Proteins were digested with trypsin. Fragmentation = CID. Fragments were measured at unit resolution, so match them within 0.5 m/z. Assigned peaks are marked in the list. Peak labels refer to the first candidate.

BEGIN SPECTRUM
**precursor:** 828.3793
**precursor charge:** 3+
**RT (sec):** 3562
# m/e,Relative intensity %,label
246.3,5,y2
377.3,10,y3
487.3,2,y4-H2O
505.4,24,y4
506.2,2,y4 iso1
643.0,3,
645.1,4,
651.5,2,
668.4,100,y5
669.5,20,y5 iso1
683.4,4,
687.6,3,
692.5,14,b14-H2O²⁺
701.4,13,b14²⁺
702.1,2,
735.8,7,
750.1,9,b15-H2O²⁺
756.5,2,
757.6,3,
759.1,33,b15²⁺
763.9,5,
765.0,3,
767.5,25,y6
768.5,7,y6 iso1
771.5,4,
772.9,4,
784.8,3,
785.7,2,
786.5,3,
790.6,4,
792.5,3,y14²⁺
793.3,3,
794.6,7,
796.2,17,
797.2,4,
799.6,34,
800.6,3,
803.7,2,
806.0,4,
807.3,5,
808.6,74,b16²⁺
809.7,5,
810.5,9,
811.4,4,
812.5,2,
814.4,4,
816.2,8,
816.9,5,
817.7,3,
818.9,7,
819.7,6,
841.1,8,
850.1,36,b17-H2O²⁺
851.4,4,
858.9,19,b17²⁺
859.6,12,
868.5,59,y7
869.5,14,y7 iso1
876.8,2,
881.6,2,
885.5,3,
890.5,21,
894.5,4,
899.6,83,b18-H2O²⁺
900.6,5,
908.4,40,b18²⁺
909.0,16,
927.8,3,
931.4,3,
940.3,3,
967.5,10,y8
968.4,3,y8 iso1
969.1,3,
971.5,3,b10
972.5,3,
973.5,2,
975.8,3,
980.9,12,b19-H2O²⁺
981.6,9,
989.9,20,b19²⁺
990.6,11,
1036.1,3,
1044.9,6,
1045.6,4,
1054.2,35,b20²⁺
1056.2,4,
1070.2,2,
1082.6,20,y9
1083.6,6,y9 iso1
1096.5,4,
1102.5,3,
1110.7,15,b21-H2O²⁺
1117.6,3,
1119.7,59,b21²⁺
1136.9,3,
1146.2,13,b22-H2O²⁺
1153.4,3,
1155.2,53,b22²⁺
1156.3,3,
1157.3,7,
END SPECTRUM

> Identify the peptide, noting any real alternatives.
{"AVSDTHMGTADDSLDVTVYQMAR": 0.99}

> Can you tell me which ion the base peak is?
For m/z 668.4, the assignment is y5: the last 5 residues (YQMAR), charge 1+.

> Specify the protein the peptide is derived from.
Mammalian ependymin-related protein 1 (A0A8W8LRI1), residues 118 to 140 (shared; other genes: 5).

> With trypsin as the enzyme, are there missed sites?
No missed sites.

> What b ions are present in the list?
b10, b14, b15, b16, b17, b18, b19, b20, b21 and b22.